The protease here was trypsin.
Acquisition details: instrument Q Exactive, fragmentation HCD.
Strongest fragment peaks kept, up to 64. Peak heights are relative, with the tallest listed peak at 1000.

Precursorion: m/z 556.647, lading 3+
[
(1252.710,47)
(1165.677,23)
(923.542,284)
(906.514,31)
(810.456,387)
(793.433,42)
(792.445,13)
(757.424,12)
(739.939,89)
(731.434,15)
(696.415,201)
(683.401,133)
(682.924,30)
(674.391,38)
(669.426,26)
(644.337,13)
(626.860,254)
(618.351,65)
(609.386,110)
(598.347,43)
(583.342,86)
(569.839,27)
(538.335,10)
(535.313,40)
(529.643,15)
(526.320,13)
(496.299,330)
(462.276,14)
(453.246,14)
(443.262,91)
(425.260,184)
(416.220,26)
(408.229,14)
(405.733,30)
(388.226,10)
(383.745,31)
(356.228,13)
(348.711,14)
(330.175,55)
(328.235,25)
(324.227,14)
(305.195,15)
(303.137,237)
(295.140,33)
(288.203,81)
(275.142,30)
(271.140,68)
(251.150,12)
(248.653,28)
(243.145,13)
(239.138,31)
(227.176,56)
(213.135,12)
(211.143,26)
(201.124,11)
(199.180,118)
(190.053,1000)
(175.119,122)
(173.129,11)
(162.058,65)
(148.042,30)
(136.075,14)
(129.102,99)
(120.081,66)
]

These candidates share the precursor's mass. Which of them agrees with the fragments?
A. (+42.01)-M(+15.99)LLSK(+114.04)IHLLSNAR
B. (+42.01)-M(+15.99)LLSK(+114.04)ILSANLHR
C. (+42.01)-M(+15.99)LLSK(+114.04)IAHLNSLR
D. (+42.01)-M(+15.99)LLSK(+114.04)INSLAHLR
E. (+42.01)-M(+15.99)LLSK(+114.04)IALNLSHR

It's D: (+42.01)-M(+15.99)LLSK(+114.04)INSLAHLR.

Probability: 0.99
Ions assigned: y_1 (175.12); y_2 (288.20); y_3 (425.26); y_3^2+ (213.14); y_4 (496.30); y_4^2+ (248.65); y_5 (609.39); y_5^2+ (305.20); y_6 (696.42); y_6^2+ (348.71); y_7 (810.46); y_7^2+ (405.73); y_8 (923.54); y_8^2+ (462.28); y_9 (1165.68); y_9^2+ (583.34); y_10 (1252.71); y_10^2+ (626.86); y_11^2+ (683.40); y_12^2+ (739.94); b_1 (190.05); b_2 (303.14); b_3 (416.22); y_7-18 (792.45); y_7-17 (793.43); y_8-17 (906.51); y_10-17^2+ (618.35); y_11-18^2+ (674.39); y_12-17^2+ (731.43); b_2-64 (239.14); a_1 (162.06); a_2 (275.14); a_3 (388.23); p-64^3+ (535.31); LS-28 internal (173.13); LL-28 internal (199.18); LS internal (201.12); LL internal (227.18); HL internal (251.15); K(+114.04)I-28 internal (328.24); SK(+114.04) internal (330.18); K(+114.04)I internal (356.23); LSK(+114.04) internal (443.26)